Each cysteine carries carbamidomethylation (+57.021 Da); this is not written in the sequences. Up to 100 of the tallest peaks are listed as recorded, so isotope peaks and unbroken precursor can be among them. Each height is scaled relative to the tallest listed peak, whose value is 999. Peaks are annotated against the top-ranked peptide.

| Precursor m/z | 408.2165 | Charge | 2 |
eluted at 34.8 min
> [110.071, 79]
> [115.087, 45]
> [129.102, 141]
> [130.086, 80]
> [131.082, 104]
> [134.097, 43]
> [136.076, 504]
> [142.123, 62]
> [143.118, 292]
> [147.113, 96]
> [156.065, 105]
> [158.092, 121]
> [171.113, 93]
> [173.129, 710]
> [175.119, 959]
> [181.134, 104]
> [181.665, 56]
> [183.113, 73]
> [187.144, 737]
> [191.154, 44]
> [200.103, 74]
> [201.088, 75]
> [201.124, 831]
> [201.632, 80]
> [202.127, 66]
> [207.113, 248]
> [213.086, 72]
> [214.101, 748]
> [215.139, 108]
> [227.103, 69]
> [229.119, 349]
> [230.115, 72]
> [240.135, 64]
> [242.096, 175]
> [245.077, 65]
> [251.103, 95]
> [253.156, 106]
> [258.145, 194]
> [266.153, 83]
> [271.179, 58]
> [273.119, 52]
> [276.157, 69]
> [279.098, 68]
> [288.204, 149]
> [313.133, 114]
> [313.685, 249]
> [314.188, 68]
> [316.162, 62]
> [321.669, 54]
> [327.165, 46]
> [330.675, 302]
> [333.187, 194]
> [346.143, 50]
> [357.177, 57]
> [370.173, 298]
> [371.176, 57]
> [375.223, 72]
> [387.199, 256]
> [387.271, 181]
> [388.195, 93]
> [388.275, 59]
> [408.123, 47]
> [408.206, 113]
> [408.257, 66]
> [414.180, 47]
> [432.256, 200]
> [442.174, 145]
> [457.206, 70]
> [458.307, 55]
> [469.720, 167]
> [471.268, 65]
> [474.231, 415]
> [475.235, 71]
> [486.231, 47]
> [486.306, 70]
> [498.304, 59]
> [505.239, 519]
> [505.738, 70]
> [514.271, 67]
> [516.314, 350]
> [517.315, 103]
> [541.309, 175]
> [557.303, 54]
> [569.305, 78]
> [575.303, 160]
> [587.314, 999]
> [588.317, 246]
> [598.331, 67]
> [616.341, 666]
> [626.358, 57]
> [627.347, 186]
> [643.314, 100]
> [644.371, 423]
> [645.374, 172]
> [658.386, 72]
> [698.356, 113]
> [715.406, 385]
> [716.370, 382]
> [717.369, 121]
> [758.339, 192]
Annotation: [(175.119, "y1"), (387.199, "y3"), (474.231, "y4"), (587.314, "y5"), (229.119, "b2"), (158.092, "y1-NH3"), (273.119, "y2-NH3"), (370.173, "y3-NH3"), (457.206, "y4-NH3"), (569.305, "y5-H2O"), (201.124, "a2"), (202.127, "a2 isotope"), (371.176, "y3-NH3 isotope"), (475.235, "y4 isotope"), (588.317, "y5 isotope")]
Interpretation: VELSPDR - 99%
PTMs: none | Formula: C34H58N10O13 | Calculated monoisotopic mass: 814.4185 Da | Mass error: -0.0 ppm | Intensity explained: 27% | Bonds covered: 4 of 6 | Source protein: Tetracenpmycin polyketide synthesis 8-o-methyltransferase (tcmO, A0A654ZTH5) | Location: 2-8 | Species: Mycobacterium tuberculosis

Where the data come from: In terms of species, the sample is from Mycobacterium tuberculosis H37Rv. Proteins were cut into peptides with trypsin. The spectra were recorded on Orbitrap Eclipse.